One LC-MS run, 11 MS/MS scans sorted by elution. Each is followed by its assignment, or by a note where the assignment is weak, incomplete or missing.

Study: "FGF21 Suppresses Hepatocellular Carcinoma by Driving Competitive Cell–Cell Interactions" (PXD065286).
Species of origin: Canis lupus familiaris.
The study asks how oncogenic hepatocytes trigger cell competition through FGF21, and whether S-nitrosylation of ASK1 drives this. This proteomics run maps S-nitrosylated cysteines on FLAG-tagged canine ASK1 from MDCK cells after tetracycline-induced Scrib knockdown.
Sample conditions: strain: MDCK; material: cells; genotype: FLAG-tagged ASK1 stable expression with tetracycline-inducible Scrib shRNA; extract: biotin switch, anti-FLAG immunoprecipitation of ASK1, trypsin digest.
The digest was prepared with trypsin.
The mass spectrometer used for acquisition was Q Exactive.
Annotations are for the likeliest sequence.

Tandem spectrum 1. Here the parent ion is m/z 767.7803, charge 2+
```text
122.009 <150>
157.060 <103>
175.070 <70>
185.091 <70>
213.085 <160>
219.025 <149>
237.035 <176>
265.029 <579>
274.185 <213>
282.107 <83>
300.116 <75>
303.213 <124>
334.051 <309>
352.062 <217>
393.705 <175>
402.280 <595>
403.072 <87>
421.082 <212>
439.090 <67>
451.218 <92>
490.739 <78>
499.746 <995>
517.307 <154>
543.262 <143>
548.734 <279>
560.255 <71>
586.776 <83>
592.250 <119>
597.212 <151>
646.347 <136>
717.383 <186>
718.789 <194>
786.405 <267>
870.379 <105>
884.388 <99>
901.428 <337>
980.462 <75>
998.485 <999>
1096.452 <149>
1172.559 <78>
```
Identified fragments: 303.213 y_2 +RK | 402.280 y_3 +V | 517.307 y_4 +D | 646.347 y_5 +E | 717.383 y_6 +A | 884.388 y_7 +S[+79.9663] | 1096.452 y_9 +PD | 548.734 y_9++ | 592.250 y_10++ +S | 265.029 b_2 +C[+45.9877]D | 352.062 b_3 +S | 439.090 b_4 +S | 786.405 y_7-H3PO4 | 393.705 y_7-H3PO4++ | 901.428 y_8-H3PO4 | 451.218 y_8-H3PO4++ | 998.485 y_9-H3PO4 | 499.746 y_9-H3PO4++ | 543.262 y_10-H3PO4++ | 1172.559 y_11-H3PO4 | 586.776 y_11-H3PO4++ | 334.051 b_3-H2O | 421.082 b_4-H2O | 122.009 a_1 | 237.035 a_2 | 718.789 precursor-H3PO4++ | 157.060 int SS-H2O | 175.070 int SS | 185.091 int SP | 213.085 int PD | 282.107 int SPD-H2O | 300.116 int SPD
Sequence: C[+45.9877]DSSPDS[+79.9663]AEDVRK
Confidence: 90%

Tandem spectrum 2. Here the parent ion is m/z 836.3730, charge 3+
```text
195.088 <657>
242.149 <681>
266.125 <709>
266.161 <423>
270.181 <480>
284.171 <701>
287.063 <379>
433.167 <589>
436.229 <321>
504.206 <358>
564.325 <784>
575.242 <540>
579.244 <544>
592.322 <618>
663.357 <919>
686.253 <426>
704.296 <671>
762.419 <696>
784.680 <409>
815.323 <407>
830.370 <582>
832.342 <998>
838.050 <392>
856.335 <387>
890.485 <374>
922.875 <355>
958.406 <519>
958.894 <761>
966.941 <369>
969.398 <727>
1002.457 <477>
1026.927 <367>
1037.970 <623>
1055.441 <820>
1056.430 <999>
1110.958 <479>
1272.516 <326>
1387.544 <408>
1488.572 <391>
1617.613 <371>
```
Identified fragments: 284.171 y_2 +HK | 433.167 y_3 +C[+45.9877] | 504.206 y_4 +A | 575.242 y_5 +A | 704.296 y_6 +E | 832.342 y_7 +Q | 969.398 y_8 +H | 1056.430 y_9 +S | 579.244 y_10++ +T | 1272.516 y_11 +D | 1387.544 y_12 +D | 1488.572 y_13 +T | 1617.613 y_14 +E | 922.875 y_16++ +VQ | 958.406 y_17++ +A | 1026.927 y_18++ +H | 1055.441 y_19++ +G | 270.181 b_3 +GVL | 592.322 b_6 +QGH | 663.357 b_7 +A | 762.419 b_8 +V | 890.485 b_9 +Q | 966.941 b_18++ | 1002.457 b_19++ +A | 1037.970 b_20++ +A | 266.161 y_2-H2O | 815.323 y_7-NH3 | 1110.958 y_20-NH3++ | 564.325 a_6 | 830.370 precursor-H2O+++ | 195.088 int GH | 242.149 int LQ | 266.125 int HQ | 287.063 int C[+45.9877]H | 436.229 int LQGH
Sequence: GVLQGHAVQETDDTSHQEAAC[+45.9877]HK
Confidence: 90%
Species: Bos taurus

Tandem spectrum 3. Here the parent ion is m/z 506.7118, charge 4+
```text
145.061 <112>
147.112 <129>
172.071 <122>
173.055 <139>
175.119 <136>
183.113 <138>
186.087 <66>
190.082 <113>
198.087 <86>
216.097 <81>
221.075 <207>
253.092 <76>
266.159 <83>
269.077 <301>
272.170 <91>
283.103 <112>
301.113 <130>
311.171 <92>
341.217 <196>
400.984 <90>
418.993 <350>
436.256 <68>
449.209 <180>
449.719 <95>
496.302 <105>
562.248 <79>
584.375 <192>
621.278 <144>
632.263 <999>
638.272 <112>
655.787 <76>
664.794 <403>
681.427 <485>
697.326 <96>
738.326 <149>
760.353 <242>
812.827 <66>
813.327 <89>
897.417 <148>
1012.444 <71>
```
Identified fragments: 175.119 y_1 +R | 272.170 y_2 +P | 632.263 y_5 +PC[+45.9877]N | 760.353 y_6 +K | 897.417 y_7 +H | 449.209 y_7++ | 1012.444 y_8 +D | 621.278 y_10++ +TQ | 664.794 y_11++ +S | 738.326 y_12++ +F | 812.827 y_13++ +C[+45.9877] | 173.055 b_2 +N[+0.9840]G | 301.113 b_3 +Q | 655.787 y_11-H2O++ | 283.103 b_3-H2O | 145.061 a_2 | 186.087 int GQ | 253.092 int DH | 266.159 int HK | 813.327 y_13++ iso1
Sequence: N[+0.9840]GQVC[+45.9877]FSTQDHKPC[+45.9877]NPR
Confidence: 70%
Runners-up: NGQ[+0.9840]VC[+45.9877]FSTQDHKPC[+45.9877]NPR - 20%
The peaks do not settle the modification site.
Species: Canis lupus

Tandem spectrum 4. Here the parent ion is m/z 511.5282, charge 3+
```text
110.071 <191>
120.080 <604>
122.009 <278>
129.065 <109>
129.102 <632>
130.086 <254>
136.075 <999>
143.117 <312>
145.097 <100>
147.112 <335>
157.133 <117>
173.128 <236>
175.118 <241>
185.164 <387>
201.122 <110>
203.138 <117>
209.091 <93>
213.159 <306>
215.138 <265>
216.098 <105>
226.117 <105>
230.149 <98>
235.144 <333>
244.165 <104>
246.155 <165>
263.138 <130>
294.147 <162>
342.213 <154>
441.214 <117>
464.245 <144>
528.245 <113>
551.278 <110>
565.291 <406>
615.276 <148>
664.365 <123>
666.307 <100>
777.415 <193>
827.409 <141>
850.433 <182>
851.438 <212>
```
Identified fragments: 147.112 y_1 +K | 294.147 y_2 +M[+15.9949] | 441.214 y_3 +F | 528.245 y_4 +S | 615.276 y_5 +S | 342.213 b_3 +NKV | 129.102 y_1-H2O | 130.086 y_1-NH3 | 230.149 y_2-CH4SO | 464.245 y_4-CH4SO | 551.278 y_5-CH4SO | 666.307 y_6-CH4SO | 226.117 b_2-NH3 | 120.080 imm F | 136.075 imm Y
Sequence: NKVYC[+45.9877]C[+45.9877]DSSFM[+15.9949]K
Confidence: 90%
Species: Canis lupus

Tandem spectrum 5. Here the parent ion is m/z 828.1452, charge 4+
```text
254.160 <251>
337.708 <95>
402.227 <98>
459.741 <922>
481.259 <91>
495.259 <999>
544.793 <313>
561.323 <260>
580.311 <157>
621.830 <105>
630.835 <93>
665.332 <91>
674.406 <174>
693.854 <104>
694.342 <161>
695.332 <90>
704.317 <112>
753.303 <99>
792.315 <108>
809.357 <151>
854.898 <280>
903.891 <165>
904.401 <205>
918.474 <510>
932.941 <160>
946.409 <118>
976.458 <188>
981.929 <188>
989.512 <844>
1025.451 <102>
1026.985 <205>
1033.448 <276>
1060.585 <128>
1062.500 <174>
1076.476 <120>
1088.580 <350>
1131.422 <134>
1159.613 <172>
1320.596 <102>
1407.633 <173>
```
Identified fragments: 792.315 y_6 | 1131.422 y_9 +SHD | 753.303 y_13++ | 903.891 y_16++ +STL | 981.929 y_18++ +GV | 1025.451 y_19++ +S | 254.160 b_2 +RP | 561.323 b_5 +HAV | 674.406 b_6 +I | 337.708 b_6++ | 402.227 b_7++ +E | 918.474 b_8 +D | 459.741 b_8++ | 989.512 b_9 +A | 495.259 b_9++ | 1088.580 b_10 +V | 544.793 b_10++ | 1159.613 b_11 +A | 580.311 b_11++ | 630.835 b_12++ +T | 976.458 b_28+++ | 809.357 y_7-H3PO4 | 1033.448 y_9-H3PO4 | 1320.596 y_12-H3PO4 | 1407.633 y_13-H3PO4 | 704.317 y_13-H3PO4++ | 854.898 y_16-H3PO4++ | 932.941 y_18-H3PO4++ | 1026.985 y_20-H3PO4++ | 1062.500 y_21-H3PO4++ | 621.830 b_12-H2O++ | 693.854 b_14-H2O++ | 1060.585 a_10 | 904.401 y_16++ iso1
Sequence: RPHAVIEDAVATSGVSTLSSTVSHDS(ph)QNAHR
Confidence: 60%

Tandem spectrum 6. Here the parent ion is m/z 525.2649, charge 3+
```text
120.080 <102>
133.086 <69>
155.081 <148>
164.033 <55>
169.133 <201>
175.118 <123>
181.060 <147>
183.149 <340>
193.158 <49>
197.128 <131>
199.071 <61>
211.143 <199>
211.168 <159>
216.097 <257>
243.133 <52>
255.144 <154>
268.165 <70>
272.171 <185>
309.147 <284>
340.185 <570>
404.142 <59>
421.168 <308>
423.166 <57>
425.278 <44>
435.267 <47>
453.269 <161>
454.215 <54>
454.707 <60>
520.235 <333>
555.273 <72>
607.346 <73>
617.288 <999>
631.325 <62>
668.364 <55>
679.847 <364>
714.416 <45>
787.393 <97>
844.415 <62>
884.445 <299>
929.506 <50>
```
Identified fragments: 175.118 y_1 +R | 272.171 y_2 +P | 421.168 y_3 +C[+45.9877] | 520.235 y_4 +V | 617.288 y_5 +P | 309.147 y_5++ | 884.445 y_8 +PGL | 631.325 y_11++ +IE[+21.9819]I | 679.847 y_12++ +P | 216.097 b_2 +SQ | 787.393 b_7 | 844.415 b_8 +G | 255.144 y_2-NH3 | 404.142 y_3-NH3 | 199.071 b_2-NH3 | 155.081 int PG | 169.133 int PV-CO | 183.149 int PI-CO | 197.128 int PV | 211.143 int PI | 268.165 int IPG
Sequence: SQPIEIPGLPVC(mmts)PR and a sodium ion in place of a proton (+21.982 Da), position not fixed by the fragments
Confidence: 40%

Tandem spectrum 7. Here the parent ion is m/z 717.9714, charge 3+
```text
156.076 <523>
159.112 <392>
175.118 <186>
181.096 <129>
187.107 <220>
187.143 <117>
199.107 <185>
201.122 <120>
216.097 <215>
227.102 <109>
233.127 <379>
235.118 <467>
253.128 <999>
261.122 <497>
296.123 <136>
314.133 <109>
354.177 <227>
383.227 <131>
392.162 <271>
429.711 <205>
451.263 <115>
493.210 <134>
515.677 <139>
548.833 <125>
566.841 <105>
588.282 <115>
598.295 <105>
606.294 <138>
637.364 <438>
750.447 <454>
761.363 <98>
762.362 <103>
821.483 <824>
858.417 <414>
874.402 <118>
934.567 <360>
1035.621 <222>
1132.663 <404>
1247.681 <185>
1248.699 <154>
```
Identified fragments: 156.076 y_1 +H | 253.128 y_2 +P | 354.177 y_3 +T | 598.295 y_5 +MI | 761.363 y_6 +Y | 858.417 y_7 +P | 429.711 y_7++ | 216.097 b_2 +NT | 235.118 y_2-H2O | 392.162 int PYM | 606.294 int PYMIT
Sequence: NTM[+15.9949]C[+45.9877]TGNYTFVPYMITPH
Confidence: 90%
Species: Canis lupus

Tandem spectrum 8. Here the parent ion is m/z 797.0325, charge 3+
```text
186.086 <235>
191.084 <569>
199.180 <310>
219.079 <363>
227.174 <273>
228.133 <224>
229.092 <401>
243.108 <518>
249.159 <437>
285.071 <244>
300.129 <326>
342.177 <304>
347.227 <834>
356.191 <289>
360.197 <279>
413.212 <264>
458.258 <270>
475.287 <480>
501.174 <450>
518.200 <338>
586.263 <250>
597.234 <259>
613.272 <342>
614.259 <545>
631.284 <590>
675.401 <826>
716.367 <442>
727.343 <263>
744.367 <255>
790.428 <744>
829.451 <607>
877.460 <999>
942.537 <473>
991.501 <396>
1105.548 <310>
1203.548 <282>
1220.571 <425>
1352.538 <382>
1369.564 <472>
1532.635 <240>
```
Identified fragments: 347.227 y_3 +SLK | 475.287 y_4 +Q | 675.401 y_6 +SL | 790.428 y_7 +D | 877.460 y_8 +S | 991.501 y_9 +N | 1105.548 y_10 +N | 1220.571 y_11 +D | 1369.564 y_12 +C[+45.9877] | 1532.635 y_13 +Y | 219.079 b_2 +SM | 518.200 b_5 +ANN | 631.284 b_6 +I | 744.367 b_7 +I | 458.258 y_4-NH3 | 1203.548 y_11-NH3 | 1352.538 y_12-NH3 | 501.174 b_5-NH3 | 613.272 b_6-H2O | 614.259 b_6-NH3 | 727.343 b_7-NH3 | 191.084 a_2 | 186.086 int AN | 199.180 int II-CO | 227.174 int II | 228.133 int NI | 229.092 int NN | 300.129 int ANN | 342.177 int NNI | 413.212 int ANNI
Sequence: SMANNIILYC[+45.9877]DNNSDSLQSLK
Confidence: 90%
Species: Canis lupus

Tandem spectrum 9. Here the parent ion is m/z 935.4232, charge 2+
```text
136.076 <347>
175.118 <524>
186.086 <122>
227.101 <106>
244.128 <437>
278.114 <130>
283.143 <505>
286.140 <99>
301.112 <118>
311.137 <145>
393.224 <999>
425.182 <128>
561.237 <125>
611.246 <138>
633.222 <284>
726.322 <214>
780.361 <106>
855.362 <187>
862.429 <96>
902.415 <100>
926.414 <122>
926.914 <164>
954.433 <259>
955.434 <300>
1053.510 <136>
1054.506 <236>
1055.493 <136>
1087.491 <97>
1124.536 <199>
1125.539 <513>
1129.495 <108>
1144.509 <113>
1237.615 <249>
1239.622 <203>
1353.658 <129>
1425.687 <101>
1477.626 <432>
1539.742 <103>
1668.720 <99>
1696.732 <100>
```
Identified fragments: 175.118 y_1 +R | 393.224 y_3 +AF | 726.322 y_6 +MSD | 855.362 y_7 +E | 954.433 y_8 +V | 1053.510 y_9 +V | 1124.536 y_10 +A | 1237.615 y_11 +I | 780.361 y_14++ +NAD(na) | 311.137 b_2 +FY | 425.182 b_3 +N | 633.222 b_5 +AD(na) | 1144.509 b_10 | 1477.626 b_13 +MSD | 283.143 a_2 | 926.414 precursor-H2O++ | 926.914 precursor-NH3++ | 186.086 int NA | 278.114 int YN | 136.076 imm Y | 955.434 y_8 iso1
Sequence: FYNADIAVVEMSDAFR and a sodium ion in place of a proton (+21.982 Da), position not fixed by the fragments
Confidence: 90%
Species: Canis lupus

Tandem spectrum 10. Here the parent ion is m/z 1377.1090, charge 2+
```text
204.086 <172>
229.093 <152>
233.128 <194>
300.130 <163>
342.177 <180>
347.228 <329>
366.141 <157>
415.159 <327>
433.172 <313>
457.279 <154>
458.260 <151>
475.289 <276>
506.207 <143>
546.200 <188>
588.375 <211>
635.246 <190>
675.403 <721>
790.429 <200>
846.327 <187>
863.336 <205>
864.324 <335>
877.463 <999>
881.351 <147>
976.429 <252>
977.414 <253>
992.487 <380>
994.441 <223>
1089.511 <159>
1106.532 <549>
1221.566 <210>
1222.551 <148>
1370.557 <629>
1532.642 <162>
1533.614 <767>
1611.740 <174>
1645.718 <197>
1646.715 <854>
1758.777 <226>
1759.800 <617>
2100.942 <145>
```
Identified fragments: 347.228 y_3 +SLK | 475.289 y_4 +Q | 588.375 y_5 +L | 675.403 y_6 +S | 790.429 y_7 +D | 877.463 y_8 +S | 992.487 y_9 +N[+0.9840] | 1106.532 y_10 +N | 1221.566 y_11 +D | 1370.557 y_12 +C[+45.9877] | 1533.614 y_13 +Y | 1646.715 y_14 +L | 1759.800 y_15 +I | 2100.942 y_18 +NNI | 881.351 b_8 | 994.441 b_9 +I | 1532.642 b_13 | 457.279 y_4-H2O | 458.260 y_4-NH3 | 433.172 b_4-H2O | 635.246 b_6-H2O | 863.336 b_8-H2O | 864.324 b_8-NH3 | 976.429 b_9-H2O | 977.414 b_9-NH3 | 1089.511 b_10-H2O | 229.093 int NN | 300.130 int ANN | 342.177 int NNI
Sequence: ESFSMANNIILYC[+45.9877]DNN[+0.9840]SDSLQSLK
Confidence: 85%
Species: Canis lupus

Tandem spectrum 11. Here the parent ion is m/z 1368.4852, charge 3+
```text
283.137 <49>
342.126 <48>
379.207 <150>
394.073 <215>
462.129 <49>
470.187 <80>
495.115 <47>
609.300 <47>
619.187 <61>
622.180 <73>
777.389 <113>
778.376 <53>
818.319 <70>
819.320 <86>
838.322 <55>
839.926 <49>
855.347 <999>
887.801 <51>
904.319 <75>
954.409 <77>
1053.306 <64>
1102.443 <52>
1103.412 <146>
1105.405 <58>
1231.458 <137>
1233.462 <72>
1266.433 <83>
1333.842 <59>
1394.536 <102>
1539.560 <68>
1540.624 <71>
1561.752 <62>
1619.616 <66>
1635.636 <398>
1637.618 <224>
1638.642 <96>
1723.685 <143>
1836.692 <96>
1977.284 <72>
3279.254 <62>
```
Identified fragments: 379.207 y_3 +GFR | 609.300 y_5 +TE | 855.347 y_7 +PC[+45.9877] | 954.409 y_8 +V | 1103.412 y_9 +C[+45.9877] | 1231.458 y_10 +Q | 1394.536 y_11 +Y | 1635.636 y_14 +PGS | 818.319 y_14++ | 1836.692 y_16 +NS | 394.073 b_3 +C[+45.9877]ED | 622.180 b_5 +ID | 838.322 y_7-NH3 | 342.126 int PDE | 470.187 int PDEQ | 619.187 int PDEQC[+45.9877]
Sequence: C[+45.9877]EDIDEC[+45.9877]LTPSTC[+45.9877]PDEQC[+45.9877]VNSPGSYQC[+45.9877]VPC[+45.9877]TEGFR picked at isotope +2
Confidence: 85%